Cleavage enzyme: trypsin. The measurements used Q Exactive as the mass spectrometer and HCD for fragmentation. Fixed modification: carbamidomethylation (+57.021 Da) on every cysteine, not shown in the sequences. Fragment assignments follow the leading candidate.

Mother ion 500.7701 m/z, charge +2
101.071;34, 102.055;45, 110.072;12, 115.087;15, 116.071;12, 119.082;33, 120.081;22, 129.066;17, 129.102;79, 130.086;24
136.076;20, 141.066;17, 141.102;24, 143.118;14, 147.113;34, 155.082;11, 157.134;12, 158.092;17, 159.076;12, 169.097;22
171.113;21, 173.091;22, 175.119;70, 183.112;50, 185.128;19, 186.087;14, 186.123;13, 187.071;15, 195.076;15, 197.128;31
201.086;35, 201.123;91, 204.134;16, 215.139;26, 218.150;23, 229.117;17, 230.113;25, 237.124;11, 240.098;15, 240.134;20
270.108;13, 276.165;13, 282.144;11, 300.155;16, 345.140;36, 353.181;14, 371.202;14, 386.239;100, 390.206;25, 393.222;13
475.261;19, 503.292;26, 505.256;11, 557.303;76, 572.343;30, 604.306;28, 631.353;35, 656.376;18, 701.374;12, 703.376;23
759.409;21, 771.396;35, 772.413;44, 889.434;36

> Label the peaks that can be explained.
147.113 is y1 +K | 218.150 is y2 +A | 386.239 is y4 +PA | 572.343 is y6 +SV | 701.374 is y7 +E | 772.413 is y8 +A | 229.117 is b2 +EV | 300.155 is b3 +A | 129.102 is y1-H2O | 130.086 is y1-NH3 | 282.144 is b3-H2O | 102.055 is a1 | 201.123 is a2 | 240.134 is int. PAA

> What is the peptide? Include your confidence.
EVAESVPAAK
Est. probability: 99%
Not ruled out: none